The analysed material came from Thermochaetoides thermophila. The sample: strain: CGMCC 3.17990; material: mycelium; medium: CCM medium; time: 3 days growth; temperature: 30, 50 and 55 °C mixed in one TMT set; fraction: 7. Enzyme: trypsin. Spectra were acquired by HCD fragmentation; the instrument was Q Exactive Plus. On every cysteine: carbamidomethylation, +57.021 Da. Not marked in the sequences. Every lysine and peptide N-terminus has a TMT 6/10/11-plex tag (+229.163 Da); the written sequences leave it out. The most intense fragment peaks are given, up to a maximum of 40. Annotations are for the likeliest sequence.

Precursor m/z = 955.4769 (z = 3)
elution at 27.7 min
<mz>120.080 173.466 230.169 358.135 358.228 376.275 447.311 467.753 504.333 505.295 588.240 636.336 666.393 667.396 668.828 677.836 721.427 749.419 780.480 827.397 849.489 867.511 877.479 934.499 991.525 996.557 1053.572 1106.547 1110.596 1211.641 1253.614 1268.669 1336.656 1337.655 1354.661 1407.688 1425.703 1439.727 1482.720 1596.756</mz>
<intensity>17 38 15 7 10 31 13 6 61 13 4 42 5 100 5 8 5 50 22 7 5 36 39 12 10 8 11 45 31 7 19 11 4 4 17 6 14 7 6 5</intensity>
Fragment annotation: 376.28 y_1, 447.31 y_2, 504.33 y_3, 667.40 y_4, 780.48 y_5, 867.51 y_6, 996.56 y_7, 1053.57 y_8, 1110.60 y_9, 1211.64 y_10, 1268.67 y_11, 1439.73 y_13, 358.23 b_1, 505.30 b_2, 636.34 b_3, 749.42 b_4, 877.48 b_5, 934.50 b_6, 991.53 b_7, 1106.55 b_8, 1253.61 b_9, 1354.66 b_10, 1425.70 b_11, 1482.72 b_12, 1596.76 b_13, 1336.66 b_10-18, 1407.69 b_11-18, 721.43 a_4, 849.49 a_5, 358.14 internal QGGD, 120.08 imm F, 230.17 whole tag, 1337.66 b_10-18 iso1
ID: QFMIQGGDFTAGNGTGGESIYGAK (confidence 99%)
Molecular formula: C120[13C]8H196N30[15N]2O40S
Calculated monoisotopic mass: 2863.4216 Da
Error: -4.5 ppm
Share of listed intensity explained: 90%
Bonds covered: 23 of 23
Protein match: peptidylprolyl isomerase (CTHT_0046150, G0S9J9)
Organism: Chaetomium thermophilum
Observed mass: 2863.409 Da
Stretches of unproven order: none